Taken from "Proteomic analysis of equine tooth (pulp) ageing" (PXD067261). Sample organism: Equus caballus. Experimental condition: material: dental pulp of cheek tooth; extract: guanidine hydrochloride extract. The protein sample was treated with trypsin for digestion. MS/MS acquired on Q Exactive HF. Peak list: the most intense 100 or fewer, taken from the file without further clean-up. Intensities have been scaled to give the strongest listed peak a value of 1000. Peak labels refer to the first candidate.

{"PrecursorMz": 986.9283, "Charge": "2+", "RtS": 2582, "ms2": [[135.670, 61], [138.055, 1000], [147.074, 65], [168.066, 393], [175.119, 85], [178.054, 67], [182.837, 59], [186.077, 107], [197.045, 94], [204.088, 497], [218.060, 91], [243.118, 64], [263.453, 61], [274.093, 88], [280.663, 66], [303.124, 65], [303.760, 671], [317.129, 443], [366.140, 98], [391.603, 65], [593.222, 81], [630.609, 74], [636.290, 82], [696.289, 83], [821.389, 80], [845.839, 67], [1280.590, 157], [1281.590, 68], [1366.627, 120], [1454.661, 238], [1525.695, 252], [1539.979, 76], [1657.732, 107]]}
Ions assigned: y1 175.12; y8 821.39; y12 1280.59; y14 1454.66; y15 1525.70; b2 218.06; b3 317.13; y12 iso1 1281.59
Rank 1: C(+57.02)GVMASSGLC(+57.02)Q(+0.98)SVAASC(+57.02)AR 75%
Measured neutral mass: 1971.842 Da